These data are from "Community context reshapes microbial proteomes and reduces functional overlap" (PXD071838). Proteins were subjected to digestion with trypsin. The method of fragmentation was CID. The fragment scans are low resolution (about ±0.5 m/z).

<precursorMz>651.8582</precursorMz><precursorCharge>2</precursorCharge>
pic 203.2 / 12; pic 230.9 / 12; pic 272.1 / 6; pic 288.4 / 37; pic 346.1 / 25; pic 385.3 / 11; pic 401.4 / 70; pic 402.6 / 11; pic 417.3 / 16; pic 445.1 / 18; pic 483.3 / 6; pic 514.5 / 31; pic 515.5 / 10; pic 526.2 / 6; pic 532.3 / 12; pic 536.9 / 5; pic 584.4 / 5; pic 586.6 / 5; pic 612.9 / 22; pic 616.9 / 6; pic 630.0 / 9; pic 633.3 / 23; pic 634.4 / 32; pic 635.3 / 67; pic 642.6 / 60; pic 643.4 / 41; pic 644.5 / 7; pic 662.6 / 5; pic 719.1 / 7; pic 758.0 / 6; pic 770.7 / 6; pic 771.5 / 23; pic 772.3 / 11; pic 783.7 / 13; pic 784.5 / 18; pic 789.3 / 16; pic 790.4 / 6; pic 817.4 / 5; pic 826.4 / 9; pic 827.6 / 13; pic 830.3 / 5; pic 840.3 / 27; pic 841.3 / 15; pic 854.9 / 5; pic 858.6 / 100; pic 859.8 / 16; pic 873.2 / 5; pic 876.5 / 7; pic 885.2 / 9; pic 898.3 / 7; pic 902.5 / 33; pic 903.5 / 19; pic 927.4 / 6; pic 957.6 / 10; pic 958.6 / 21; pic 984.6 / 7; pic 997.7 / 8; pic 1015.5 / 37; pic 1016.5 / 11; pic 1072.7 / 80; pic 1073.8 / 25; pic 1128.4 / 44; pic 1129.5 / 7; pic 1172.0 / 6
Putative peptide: MVDVSQELIIR (99%)
Mods: none; Chemical formula: C56H99N15O18S; Calculated mass: 1301.7013 Da; Error: +0.4 ppm; Bond coverage: 9 of 10; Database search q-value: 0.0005; Taxon: Butyrivibrio fibrisolvens; Observed mass: 1301.702 Da; Residues the ladder does not order: Q6-E7
Peaks accounted for: 288.4 y2+ | 401.4 y3+ | 514.5 y4+ | 771.5 y6+ | 858.6 y7+ | 957.6 y8+ | 1072.7 y9+ | 536.9 y9++ | 586.6 y10++ | 230.9 b2+ | 346.1 b3+ | 445.1 b4+ | 532.3 b5+ | 789.3 b7+ | 902.5 b8+ | 1015.5 b9+ | 1128.4 b10+ | 997.7 b9-H2O+ | 203.2 a2+ | 417.3 a4+ | 642.6 precursor-H2O++ | 402.6 y3+ iso1 | 515.5 y4+ iso1 | 790.4 b7+ iso1 | 903.5 b8+ iso1 | 1016.5 b9+ iso1 | 1073.8 y9+ iso1 | 1129.5 b10+ iso1